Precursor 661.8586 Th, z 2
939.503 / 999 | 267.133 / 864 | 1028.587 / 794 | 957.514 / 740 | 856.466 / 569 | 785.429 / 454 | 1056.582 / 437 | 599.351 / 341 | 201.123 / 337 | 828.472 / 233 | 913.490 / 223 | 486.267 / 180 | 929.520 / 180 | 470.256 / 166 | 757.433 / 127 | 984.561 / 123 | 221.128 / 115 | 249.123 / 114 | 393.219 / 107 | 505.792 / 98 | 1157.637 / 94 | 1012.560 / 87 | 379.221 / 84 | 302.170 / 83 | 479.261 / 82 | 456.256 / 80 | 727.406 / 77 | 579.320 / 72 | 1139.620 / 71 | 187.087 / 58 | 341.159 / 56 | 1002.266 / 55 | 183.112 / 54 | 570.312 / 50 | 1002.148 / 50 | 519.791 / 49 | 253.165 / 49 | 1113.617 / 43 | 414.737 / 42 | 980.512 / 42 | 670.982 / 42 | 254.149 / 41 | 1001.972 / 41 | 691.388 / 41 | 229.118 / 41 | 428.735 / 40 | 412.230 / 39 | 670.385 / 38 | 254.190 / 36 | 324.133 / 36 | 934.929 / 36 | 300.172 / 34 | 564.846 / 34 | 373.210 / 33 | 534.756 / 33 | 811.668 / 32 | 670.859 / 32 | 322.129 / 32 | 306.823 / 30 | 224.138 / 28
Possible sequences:
1. LRSELWATVTF (prob. 99%)
Mods: none; Calculated mass: 1321.7030 Da; Mass error: -0.3 ppm; Matched intensity: 80%; Backbone bonds with an ion: 7 of 10; Protein match: Uncharacterized protein (CT1804, Q8KBI3); Protein positions: 376-386
Fragment ions:
int. TV-H2O 183.112
int. TV 201.123
y2-H2O 249.123
b2-NH3 253.165
y2 267.133
int. LW 300.172
int. TVT 302.170
int. ATVT 373.210
b6(2+) 393.219
b7(2+) 428.735
b8-H2O(2+) 470.256
b8(2+) 479.261
b4 486.267
b9-H2O(2+) 519.791
b10-H2O(2+) 570.312
b10(2+) 579.320
b5 599.351
a6 757.433
b6 785.429
a7 828.472
b7 856.466
a8 929.520
b8-H2O 939.503
b8 957.514
a9 1028.587
b9 1056.582
b10-H2O 1139.620
b10 1157.637

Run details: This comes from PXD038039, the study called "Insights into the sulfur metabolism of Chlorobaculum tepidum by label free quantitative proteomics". The origin of the sample is Chlorobaculum tepidum TLS. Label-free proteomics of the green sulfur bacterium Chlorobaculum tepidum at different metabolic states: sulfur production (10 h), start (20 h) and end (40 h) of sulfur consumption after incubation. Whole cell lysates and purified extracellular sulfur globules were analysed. Recorded for this sample: material: whole cell lysate; time: 20 hours post incubation. The proteins underwent trypsin digestion. The data were collected using HCD fragmentation.